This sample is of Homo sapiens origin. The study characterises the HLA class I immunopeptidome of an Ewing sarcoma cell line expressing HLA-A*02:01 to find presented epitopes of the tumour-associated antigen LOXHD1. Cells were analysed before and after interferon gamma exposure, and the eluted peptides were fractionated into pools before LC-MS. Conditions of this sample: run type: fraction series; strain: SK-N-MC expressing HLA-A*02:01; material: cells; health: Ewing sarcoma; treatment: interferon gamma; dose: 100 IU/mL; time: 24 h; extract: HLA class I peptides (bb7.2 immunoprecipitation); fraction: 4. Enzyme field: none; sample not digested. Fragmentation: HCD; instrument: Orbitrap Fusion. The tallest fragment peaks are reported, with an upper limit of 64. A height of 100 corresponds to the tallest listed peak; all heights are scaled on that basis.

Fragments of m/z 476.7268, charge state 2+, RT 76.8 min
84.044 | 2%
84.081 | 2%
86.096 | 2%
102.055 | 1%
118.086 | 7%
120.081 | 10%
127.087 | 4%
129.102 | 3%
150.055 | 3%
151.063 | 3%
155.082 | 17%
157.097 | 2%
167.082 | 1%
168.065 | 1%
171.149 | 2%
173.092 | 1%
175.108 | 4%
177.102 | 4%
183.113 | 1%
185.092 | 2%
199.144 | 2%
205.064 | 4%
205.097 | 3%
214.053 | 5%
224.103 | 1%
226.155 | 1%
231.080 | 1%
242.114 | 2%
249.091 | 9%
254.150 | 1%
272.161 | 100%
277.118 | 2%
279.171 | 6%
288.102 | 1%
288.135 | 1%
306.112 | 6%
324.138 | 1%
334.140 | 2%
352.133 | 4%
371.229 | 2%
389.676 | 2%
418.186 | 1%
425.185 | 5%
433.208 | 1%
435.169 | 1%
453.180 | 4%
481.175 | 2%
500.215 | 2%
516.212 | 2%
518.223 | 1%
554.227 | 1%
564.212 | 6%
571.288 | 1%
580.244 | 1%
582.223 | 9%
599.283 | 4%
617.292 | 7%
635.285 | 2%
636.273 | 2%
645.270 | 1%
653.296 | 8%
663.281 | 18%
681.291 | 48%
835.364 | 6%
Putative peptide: TM[+15.9949]GFEVPGV
Reliability: 0.99
Not ruled out: none in contention
Modified residues: oxidation on M2 | Calculated mass: 951.4372 Da | Cleavages seen: 7 of 8 | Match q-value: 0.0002 | Organism: Homo sapiens | Stretches of unproven order: T1-M2
Fragment assignments: 84.044 is E-H2O immonium; 102.055 is E immonium; 118.086 is y1; 120.081 is F immonium; 127.087 is internal PG-CO; 155.082 is internal PG; 157.097 is y2-H2O; 175.108 is y2; 177.102 is internal GF-CO; 185.092 is b2-CH4SO; 205.064 is internal M[+15.9949]G; 205.097 is internal GF; 231.080 is b2-H2O; 242.114 is b3-CH4SO; 249.091 is b2; 254.150 is y3-H2O; 272.161 is y3; 277.118 is internal FE; 288.102 is b3-H2O; 306.112 is b3; 334.140 is internal GFE; 352.133 is internal M[+15.9949]GF; 371.229 is y4; 425.185 is a4; 433.208 is internal GFEV; 435.169 is b4-H2O; 453.180 is b4; 481.175 is internal M[+15.9949]GFE; 518.223 is b5-CH4SO; 554.227 is a5; 564.212 is b5-H2O; 582.223 is b5; 617.292 is b6-CH4SO; 653.296 is a6; 663.281 is b6-H2O; 681.291 is b6; 835.364 is b8